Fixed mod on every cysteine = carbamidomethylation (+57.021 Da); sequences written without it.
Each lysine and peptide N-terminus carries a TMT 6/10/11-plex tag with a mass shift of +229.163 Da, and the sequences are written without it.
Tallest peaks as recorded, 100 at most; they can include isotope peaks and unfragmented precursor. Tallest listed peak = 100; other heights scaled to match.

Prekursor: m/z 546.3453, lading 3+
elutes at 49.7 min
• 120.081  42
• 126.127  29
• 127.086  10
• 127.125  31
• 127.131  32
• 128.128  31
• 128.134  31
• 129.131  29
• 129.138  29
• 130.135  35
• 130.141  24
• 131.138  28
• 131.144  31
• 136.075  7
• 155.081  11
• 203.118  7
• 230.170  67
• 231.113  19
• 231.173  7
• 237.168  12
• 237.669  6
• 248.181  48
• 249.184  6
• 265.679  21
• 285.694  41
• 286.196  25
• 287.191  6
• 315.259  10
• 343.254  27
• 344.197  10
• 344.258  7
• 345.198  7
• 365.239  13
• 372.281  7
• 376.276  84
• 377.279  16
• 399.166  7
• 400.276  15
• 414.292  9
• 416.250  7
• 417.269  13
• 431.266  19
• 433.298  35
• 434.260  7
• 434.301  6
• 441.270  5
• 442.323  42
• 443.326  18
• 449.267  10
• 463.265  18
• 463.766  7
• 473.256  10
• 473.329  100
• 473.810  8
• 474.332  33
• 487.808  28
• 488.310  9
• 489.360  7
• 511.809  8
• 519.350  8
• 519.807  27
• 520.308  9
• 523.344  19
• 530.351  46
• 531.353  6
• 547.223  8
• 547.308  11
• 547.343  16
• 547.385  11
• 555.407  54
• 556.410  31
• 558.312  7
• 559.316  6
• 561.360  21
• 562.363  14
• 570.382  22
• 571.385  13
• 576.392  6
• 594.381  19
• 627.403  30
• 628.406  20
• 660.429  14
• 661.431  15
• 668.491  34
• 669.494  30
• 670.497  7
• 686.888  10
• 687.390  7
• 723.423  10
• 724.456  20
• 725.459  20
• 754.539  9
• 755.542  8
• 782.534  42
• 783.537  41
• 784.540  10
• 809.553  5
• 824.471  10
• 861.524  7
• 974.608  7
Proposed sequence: LVLLNMPGPPK
ID confidence: confident, 99%
Other candidates: none found
Modified residues: only the fixed ones
Formula: C71[13C]8H135N15[15N]2O17S
Precursor mass error: -0.7 ppm
Share of listed intensity explained: 59%
Bond coverage: 10 of 10
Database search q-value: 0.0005
Residues the ladder does not order: none
Identified fragments:
126.127 reporter ion
127.125 reporter ion
127.131 reporter ion
128.128 reporter ion
128.134 reporter ion
129.131 reporter ion
129.138 reporter ion
130.135 reporter ion
130.141 reporter ion
131.138 reporter ion
131.144 reporter ion
230.170 intact tag
231.173 intact tag 13C
237.168 y2++
237.669 y2++ 13C
285.694 y3++
286.196 y3++ 13C
315.259 a1
343.254 b1
344.258 b1 13C
376.276 y1
377.279 y1 13C
442.323 b2
443.326 b2 13C
473.329 y2
474.332 y2 13C
555.407 b3
556.410 b3 13C
570.382 y3
571.385 y3 13C
627.403 y4
628.406 y4 13C
668.491 b4
724.456 y5
754.539 a5
755.542 a5 13C
782.534 b5
783.537 b5 13C
784.540 b5 13C2

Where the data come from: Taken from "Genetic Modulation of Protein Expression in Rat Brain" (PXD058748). The biological material was derived from Rattus norvegicus. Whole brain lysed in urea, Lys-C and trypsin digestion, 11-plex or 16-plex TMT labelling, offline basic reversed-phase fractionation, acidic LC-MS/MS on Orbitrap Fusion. Conditions of this sample: material: whole brain. The digestion used trypsin. Instrument: Orbitrap Fusion, HCD.